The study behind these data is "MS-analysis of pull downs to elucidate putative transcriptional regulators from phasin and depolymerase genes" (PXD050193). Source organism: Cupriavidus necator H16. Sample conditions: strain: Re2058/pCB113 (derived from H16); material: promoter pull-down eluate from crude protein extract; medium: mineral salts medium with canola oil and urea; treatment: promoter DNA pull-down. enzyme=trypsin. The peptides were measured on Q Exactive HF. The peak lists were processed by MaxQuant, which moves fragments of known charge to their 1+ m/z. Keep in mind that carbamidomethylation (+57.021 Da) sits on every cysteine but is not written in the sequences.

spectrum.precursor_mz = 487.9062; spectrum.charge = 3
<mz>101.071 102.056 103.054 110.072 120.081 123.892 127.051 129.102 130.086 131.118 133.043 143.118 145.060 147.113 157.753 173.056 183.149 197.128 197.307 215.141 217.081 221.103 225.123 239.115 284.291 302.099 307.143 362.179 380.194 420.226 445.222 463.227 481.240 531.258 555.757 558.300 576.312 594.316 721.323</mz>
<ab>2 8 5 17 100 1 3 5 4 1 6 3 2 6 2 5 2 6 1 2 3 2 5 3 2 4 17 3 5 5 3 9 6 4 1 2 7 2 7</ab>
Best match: (ac)-SLHTLFGDELCK
Est. probability: 90%
Other candidates: -
Formula: C64H100N16O21S; Calculated mass: 1460.6970 Da; Species: Bos taurus; Observed mass: 1460.697 Da; Order not fixed by the main ion series: S1-H3, G7-E9
What each peak is:
a1	102.056
imm. H	110.072
imm. F	120.081
y1-H2O	129.102
y1-NH3	130.086
imm. C(cam)	133.043
internal GD-CO	145.060
y1	147.113
internal GD	173.056
a2	215.141
internal HT-H2O	221.103
b2-H2O	225.123
internal HT	239.115
internal GDE	302.099
y2	307.143
b3-H2O	362.179
b3	380.194
y3	420.226
b4-H2O	463.227
b4	481.240
y4-H2O	531.258
b5-H2O	576.312
b5	594.316
y6	721.323